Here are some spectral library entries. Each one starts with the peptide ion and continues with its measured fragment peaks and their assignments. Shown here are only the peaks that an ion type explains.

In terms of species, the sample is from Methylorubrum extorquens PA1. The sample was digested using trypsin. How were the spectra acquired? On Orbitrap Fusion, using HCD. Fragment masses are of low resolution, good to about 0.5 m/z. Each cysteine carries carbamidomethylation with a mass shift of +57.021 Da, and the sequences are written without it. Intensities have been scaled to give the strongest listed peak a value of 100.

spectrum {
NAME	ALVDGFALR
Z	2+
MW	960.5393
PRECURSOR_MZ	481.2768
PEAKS
m/z:157.16; RelativeIntensity:100; assignment:a2+ or y1-H2O+,
m/z:175.21; RelativeIntensity:11; assignment:y1+,
m/z:185.10; RelativeIntensity:84; assignment:b2+,
m/z:288.25; RelativeIntensity:9; assignment:y2+,
m/z:359.13; RelativeIntensity:24; assignment:y3+,
m/z:563.37; RelativeIntensity:61; assignment:y5+,
m/z:564.36; RelativeIntensity:17; assignment:y5+ 13C,
m/z:678.50; RelativeIntensity:81; assignment:y6+,
m/z:679.41; RelativeIntensity:12; assignment:y6+ 13C,
m/z:777.52; RelativeIntensity:52; assignment:y7+,
m/z:778.50; RelativeIntensity:20; assignment:y7+ 13C
}
Probability correct: 99%

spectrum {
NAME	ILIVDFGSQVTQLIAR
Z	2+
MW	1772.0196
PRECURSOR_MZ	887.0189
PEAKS
m/z:175.19; RelativeIntensity:28; assignment:y1+,
m/z:199.24; RelativeIntensity:43; assignment:a2+,
m/z:227.14; RelativeIntensity:100; assignment:b2+,
m/z:246.11; RelativeIntensity:44; assignment:y2+,
m/z:340.17; RelativeIntensity:60; assignment:b3+,
m/z:472.55; RelativeIntensity:30; assignment:y4+,
m/z:600.48; RelativeIntensity:23; assignment:y5+,
m/z:701.58; RelativeIntensity:32; assignment:y6+ or b6+,
m/z:800.45; RelativeIntensity:18; assignment:y7+,
m/z:845.45; RelativeIntensity:21; assignment:b8+,
m/z:878.18; RelativeIntensity:19; assignment:p-H2O++,
m/z:1072.62; RelativeIntensity:65; assignment:y10+,
m/z:1219.74; RelativeIntensity:30; assignment:y11+,
m/z:1334.81; RelativeIntensity:82; assignment:y12+,
m/z:1433.82; RelativeIntensity:19; assignment:y13+
}
Probability correct: 99%

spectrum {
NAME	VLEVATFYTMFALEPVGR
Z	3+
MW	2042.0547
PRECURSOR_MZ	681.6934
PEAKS
m/z:120.16; RelativeIntensity:51; assignment:Imm-F,
m/z:136.13; RelativeIntensity:16; assignment:Imm-Y,
m/z:175.26; RelativeIntensity:13; assignment:y1+,
m/z:185.21; RelativeIntensity:37; assignment:a2+,
m/z:213.09; RelativeIntensity:30; assignment:b2+,
m/z:232.25; RelativeIntensity:11; assignment:y2+,
m/z:342.16; RelativeIntensity:21; assignment:b3+,
m/z:428.20; RelativeIntensity:100; assignment:y4+,
m/z:429.19; RelativeIntensity:35; assignment:y4+ 13C,
m/z:512.37; RelativeIntensity:26; assignment:b5+,
m/z:557.19; RelativeIntensity:53; assignment:y5+,
m/z:558.12; RelativeIntensity:21; assignment:y5+ 13C,
m/z:560.69; RelativeIntensity:9; assignment:y10++,
m/z:670.40; RelativeIntensity:65; assignment:y6+,
m/z:741.59; RelativeIntensity:44; assignment:y7+,
m/z:760.43; RelativeIntensity:14; assignment:b7+,
m/z:888.69; RelativeIntensity:32; assignment:y8+,
m/z:889.62; RelativeIntensity:10; assignment:y8+ 13C,
m/z:972.96; RelativeIntensity:14; assignment:y17++
}
Probability correct: 99%

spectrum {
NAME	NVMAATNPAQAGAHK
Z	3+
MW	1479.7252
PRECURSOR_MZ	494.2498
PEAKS
m/z:186.18; RelativeIntensity:100; assignment:a2+,
m/z:214.11; RelativeIntensity:26; assignment:b2+,
m/z:355.14; RelativeIntensity:7; assignment:y3+,
m/z:390.27; RelativeIntensity:21; assignment:y8++,
m/z:400.30; RelativeIntensity:8; assignment:b8++,
m/z:412.29; RelativeIntensity:10; assignment:y4+,
m/z:483.45; RelativeIntensity:11; assignment:y5+,
m/z:568.88; RelativeIntensity:18; assignment:y12++,
m/z:611.39; RelativeIntensity:15; assignment:y6+,
m/z:625.39; RelativeIntensity:36; assignment:y13-H2O++,
m/z:634.58; RelativeIntensity:10; assignment:y13++,
m/z:668.31; RelativeIntensity:13; assignment:b14++,
m/z:682.45; RelativeIntensity:9; assignment:y7+,
m/z:779.45; RelativeIntensity:54; assignment:y8+,
m/z:893.56; RelativeIntensity:11; assignment:y9+,
m/z:894.56; RelativeIntensity:8; assignment:y9+ 13C
}
Probability correct: 99%

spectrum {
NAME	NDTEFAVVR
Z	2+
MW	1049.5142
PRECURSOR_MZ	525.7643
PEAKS
m/z:157.15; RelativeIntensity:7; assignment:y1-H2O+,
m/z:175.07; RelativeIntensity:20; assignment:y1+,
m/z:201.98; RelativeIntensity:11; assignment:a2+,
m/z:213.11; RelativeIntensity:16; assignment:b2-NH3+,
m/z:230.04; RelativeIntensity:38; assignment:b2+,
m/z:274.15; RelativeIntensity:12; assignment:y2+,
m/z:313.04; RelativeIntensity:21; assignment:b3-H2O+,
m/z:331.14; RelativeIntensity:11; assignment:b3+,
m/z:373.19; RelativeIntensity:17; assignment:y3+,
m/z:442.24; RelativeIntensity:6; assignment:b4-H2O+,
m/z:444.24; RelativeIntensity:55; assignment:y4+,
m/z:517.06; RelativeIntensity:19; assignment:p-H2O++,
m/z:591.37; RelativeIntensity:100; assignment:y5+,
m/z:592.28; RelativeIntensity:8; assignment:y5+ 13C,
m/z:720.44; RelativeIntensity:50; assignment:y6+,
m/z:721.52; RelativeIntensity:7; assignment:y6+ 13C,
m/z:804.40; RelativeIntensity:7; assignment:y7-NH3+,
m/z:821.56; RelativeIntensity:58; assignment:y7+,
m/z:822.52; RelativeIntensity:14; assignment:y7+ 13C
}
Probability correct: 99%